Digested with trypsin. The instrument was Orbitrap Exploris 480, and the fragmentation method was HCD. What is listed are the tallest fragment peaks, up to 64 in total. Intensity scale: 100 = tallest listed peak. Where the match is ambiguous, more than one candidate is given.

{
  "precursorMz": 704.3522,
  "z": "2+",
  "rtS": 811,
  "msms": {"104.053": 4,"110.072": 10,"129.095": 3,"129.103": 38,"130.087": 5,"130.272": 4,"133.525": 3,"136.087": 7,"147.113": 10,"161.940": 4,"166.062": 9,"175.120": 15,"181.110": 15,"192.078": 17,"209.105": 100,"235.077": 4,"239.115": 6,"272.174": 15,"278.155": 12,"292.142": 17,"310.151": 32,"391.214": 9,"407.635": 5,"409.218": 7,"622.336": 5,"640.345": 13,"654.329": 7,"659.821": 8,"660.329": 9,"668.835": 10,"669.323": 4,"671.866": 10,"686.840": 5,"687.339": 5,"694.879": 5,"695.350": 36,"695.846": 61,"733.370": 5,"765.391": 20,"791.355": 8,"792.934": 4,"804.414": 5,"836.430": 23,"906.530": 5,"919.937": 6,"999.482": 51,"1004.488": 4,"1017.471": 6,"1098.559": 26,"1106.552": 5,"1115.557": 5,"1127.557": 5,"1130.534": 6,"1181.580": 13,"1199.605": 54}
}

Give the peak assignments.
{"b2": 209.105, "precursor-NH3++": 695.846, "y11": 1199.605, "y9": 999.482, "y1-H2O": 129.103, "precursor-H2O++": 695.350, "b3": 310.151, "y10": 1098.559, "y8": 836.430, "y7": 765.391, "b3-H2O": 292.142, "a2": 181.110, "y11-H2O": 1181.580, "y2": 278.155, "y1": 147.113, "immonium H": 110.072, "y12++": 668.835, "y12-NH3++": 660.329, "b4-H2O": 391.214, "y12-H2O++": 659.821, "b4": 409.218, "b10": 1017.471, "b11": 1130.534, "internal-HT": 239.115, "y1-NH3": 130.087, "immonium M": 104.053}

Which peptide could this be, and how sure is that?
AHTVYAGTSEIMK, probability 99%